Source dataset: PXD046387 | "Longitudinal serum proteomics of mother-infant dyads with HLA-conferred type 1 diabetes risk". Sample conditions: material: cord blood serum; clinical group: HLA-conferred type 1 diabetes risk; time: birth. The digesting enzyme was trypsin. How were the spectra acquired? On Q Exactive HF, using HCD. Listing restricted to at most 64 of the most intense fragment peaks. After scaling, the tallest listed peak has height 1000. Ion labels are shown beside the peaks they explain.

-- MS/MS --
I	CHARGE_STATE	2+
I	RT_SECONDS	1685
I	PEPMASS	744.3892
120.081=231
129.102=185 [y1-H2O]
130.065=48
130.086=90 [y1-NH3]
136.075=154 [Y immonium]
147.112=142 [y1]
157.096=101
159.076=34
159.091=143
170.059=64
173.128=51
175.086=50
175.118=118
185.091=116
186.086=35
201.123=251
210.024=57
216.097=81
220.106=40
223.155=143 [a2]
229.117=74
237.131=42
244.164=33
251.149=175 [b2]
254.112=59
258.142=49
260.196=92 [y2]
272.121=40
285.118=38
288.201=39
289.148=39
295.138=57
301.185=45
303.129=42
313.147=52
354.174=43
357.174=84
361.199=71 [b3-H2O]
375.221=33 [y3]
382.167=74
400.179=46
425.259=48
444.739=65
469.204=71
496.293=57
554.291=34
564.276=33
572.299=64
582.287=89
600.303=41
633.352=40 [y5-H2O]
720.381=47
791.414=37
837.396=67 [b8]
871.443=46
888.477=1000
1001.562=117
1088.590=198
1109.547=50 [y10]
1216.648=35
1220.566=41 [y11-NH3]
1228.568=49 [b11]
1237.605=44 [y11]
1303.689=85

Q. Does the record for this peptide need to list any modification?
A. Modifications to report: none.

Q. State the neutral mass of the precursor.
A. 1486.764 Da. Working: subtract the proton mass 1.00728 from the m/z, then multiply by 2.

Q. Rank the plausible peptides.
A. HLQAGMQAYIDIK
Match confidence: secure, 99%

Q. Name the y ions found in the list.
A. y1, y2, y3, y10 and y11.

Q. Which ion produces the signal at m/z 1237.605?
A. At m/z 1237.605 the ion is y11, which denotes the last 11 residues (QAGMQAYIDIK), charge 1+.

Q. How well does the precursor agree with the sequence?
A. Expected m/z 744.3874; deviation +2.4 ppm.